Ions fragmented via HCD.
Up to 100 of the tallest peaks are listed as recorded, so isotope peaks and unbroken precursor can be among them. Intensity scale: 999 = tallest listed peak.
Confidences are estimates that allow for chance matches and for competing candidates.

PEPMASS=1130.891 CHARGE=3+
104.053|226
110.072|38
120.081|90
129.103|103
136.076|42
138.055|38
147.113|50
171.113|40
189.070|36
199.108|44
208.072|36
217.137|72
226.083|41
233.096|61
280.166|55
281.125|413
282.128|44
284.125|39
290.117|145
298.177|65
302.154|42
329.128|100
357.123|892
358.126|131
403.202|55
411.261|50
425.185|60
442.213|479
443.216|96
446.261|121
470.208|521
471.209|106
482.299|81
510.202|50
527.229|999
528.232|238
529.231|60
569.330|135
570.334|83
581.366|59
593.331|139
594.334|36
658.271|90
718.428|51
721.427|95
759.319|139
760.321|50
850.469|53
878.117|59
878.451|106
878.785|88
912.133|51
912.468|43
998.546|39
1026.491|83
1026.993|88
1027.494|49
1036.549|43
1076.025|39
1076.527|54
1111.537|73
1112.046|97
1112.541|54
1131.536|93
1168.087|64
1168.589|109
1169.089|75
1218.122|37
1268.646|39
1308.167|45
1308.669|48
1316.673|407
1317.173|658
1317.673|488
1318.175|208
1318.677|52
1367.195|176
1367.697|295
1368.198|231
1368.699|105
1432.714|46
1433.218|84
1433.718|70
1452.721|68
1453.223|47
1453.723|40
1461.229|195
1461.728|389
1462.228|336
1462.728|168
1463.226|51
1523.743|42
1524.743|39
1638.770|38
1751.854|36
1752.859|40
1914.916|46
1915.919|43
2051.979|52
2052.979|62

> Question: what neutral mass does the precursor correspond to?
It comes to 3389.651 Da, via (m/z − 1.00728) × 3.

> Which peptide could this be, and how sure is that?
(pyro)-QNMIGMTPTVIAVHYLDETEQWEKFGLEK [secure]

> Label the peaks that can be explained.
147.113 (y1) | 446.261 (y4) | 593.331 (y5) | 721.427 (y6) | 850.469 (y7) | 1036.549 (y8) | 1523.743 (y12) | 1638.770 (y13) | 1751.854 (y14) | 1914.916 (y15) | 2051.979 (y16) | 1026.491 (y16^2+) | 1076.025 (y17^2+) | 1111.537 (y18^2+) | 1168.087 (y19^2+) | 1316.673 (y22^2+) | 1367.195 (y23^2+) | 1432.714 (y24^2+) | 1461.229 (y25^2+) | 226.083 (b2) | 357.123 (b3) | 470.208 (b4) | 527.229 (b5) | 658.271 (b6) | 759.319 (b7) | 129.103 (y1-18) | 1452.721 (y25-17^2+) | 208.072 (b2-18) | 510.202 (b5-17) | 329.128 (a3) | 442.213 (a4) | 171.113 (int(IG)) | 189.070 (int(GM)) | 199.108 (int(TP)) | 233.096 (int(MT)) | 280.166 (int(PTV-18)) | 290.117 (int(GMT)) | 298.177 (int(PTV)) | 302.154 (int(MIG)) | 403.202 (int(IGMT)) | 411.261 (int(PTVI)) | 482.299 (int(PTVIA)) | 581.366 (int(PTVIAV)) | 104.053 (imm. M) | 110.072 (imm. H) | 120.081 (imm. F) | 136.076 (imm. Y) | 358.126 (b3 isotope) | 443.216 (a4 isotope) | 471.209 (b4 isotope) | 528.232 (b5 isotope) | 529.231 (b5 2nd isotope) | 594.334 (y5 isotope) | 760.321 (b7 isotope) | 1026.993 (y16^2+ isotope) | 1027.494 (y16^2+ 2nd isotope) | 1076.527 (y17^2+ isotope) | 1112.046 (y18^2+ isotope) | 1112.541 (y18^2+ 2nd isotope) | 1168.589 (y19^2+ isotope) | 1169.089 (y19^2+ 2nd isotope) | 1317.173 (y22^2+ isotope) | 1317.673 (y22^2+ 2nd isotope) | 1318.175 (y22^2+ 3rd isotope) | 1367.697 (y23^2+ isotope) | 1368.198 (y23^2+ 2nd isotope) | 1368.699 (y23^2+ 3rd isotope) | 1433.218 (y24^2+ isotope) | 1433.718 (y24^2+ 2nd isotope) | 1453.223 (y25-17^2+ isotope) | 1453.723 (y25-17^2+ 2nd isotope) | 1461.728 (y25^2+ isotope) | 1462.228 (y25^2+ 2nd isotope) | 1462.728 (y25^2+ 3rd isotope) | 1524.743 (y12 isotope) | 1752.859 (y14 isotope) | 1915.919 (y15 isotope) | 2052.979 (y16 isotope)

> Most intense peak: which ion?
The m/z 527.229 peak is b5, meaning the first 5 residues (QNMIG), charge 1+.